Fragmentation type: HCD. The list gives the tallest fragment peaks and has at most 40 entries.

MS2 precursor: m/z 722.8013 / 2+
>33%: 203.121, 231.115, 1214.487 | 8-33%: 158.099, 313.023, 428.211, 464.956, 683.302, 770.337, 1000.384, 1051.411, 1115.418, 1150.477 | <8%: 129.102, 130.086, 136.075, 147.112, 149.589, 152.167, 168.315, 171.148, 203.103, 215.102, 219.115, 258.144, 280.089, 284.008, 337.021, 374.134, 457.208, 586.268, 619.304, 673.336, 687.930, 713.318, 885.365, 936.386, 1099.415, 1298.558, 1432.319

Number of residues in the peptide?
Number of residues: 12.

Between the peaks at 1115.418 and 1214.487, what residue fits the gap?
Subtraction gives 99.069, which matches the residue mass of valine (V) (99.068).

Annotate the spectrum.
147.11,y1 +K
457.21,y3 +M[Oxidation]Y
683.30,y5 +PE
770.34,y6 +S
885.37,y7 +D
1000.38,y8 +D
1115.42,y9 +D
1214.49,y10 +V
231.12,b2 +MV
129.10,y1-H2O
130.09,y1-NH3
619.30,y5-CH4SO
936.39,y8-CH4SO
1051.41,y9-CH4SO
203.12,a2
215.10,int VD
374.13,int PEM[Oxidation]
136.08,Y immonium

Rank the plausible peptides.
MVVDDDSPEM[Oxidation]YK [0.99]